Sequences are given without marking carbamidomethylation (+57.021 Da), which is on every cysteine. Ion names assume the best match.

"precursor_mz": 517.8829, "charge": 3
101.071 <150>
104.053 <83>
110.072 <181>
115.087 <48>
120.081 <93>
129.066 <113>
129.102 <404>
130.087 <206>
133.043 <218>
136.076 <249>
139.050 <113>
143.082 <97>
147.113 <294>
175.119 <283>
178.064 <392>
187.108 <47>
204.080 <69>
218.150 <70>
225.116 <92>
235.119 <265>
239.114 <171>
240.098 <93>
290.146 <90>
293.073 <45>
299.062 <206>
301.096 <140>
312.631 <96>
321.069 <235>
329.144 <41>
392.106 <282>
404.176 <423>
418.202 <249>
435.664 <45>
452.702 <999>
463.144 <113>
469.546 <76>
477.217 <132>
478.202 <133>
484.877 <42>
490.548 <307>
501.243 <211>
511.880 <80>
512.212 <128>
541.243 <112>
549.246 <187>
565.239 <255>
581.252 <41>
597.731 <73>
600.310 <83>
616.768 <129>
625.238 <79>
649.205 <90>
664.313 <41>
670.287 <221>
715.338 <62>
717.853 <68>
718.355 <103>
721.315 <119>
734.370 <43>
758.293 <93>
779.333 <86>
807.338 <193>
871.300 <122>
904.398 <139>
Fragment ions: [(175.119, "y1+ +R"), (290.146, "y2+ +D"), (418.202, "y3+ +Q"), (565.239, "y4+ +M[+15.9949]"), (664.313, "y5+ +V"), (779.333, "y6+ +D"), (597.731, "y9++ +HM[+15.9949]M"), (501.243, "y4-CH4SO+"), (600.310, "y5-CH4SO+"), (715.338, "y6-CH4SO+"), (239.114, "b2-H2O+"), (240.098, "b2-NH3+"), (477.217, "b4-H2O+"), (478.202, "b4-NH3+"), (625.238, "b5-NH3+"), (312.631, "b5-H2O++"), (871.300, "b7-NH3+"), (435.664, "b7-H2O++"), (101.071, "a1+"), (511.880, "precursor-H2O+++"), (512.212, "precursor-NH3+++"), (104.053, "imm. M"), (110.072, "imm. H")]
Potential peptides:
- QQTHM[+15.9949]MDVM[+15.9949]QDR (leaning)
- QQTHMM[+15.9949]DVM[+15.9949]QDR (doubtful)
Same sequence; the site is what is uncertain.
Protein match: Clusterin (CLU, A0A5F7ZJ02); Protein's organism: Macaca mulatta; Precursor neutral mass: 1550.627 Da
Another precursor seems to contribute: CCAAADPHECYAK, 3+, precursor 518.20. Ions: y1+ 147.113, y2+ 218.150, b2+ 321.069, b3+ 392.106, b4+ 463.144, y4+ 541.243, b6+ 649.205, y5+ 670.287, y7+ 904.398

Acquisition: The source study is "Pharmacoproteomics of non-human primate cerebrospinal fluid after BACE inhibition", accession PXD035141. Species of origin: Macaca mulatta. Conditions of this sample: material: cerebrospinal fluid. Digestion: trypsin. Acquired on Q Exactive with HCD.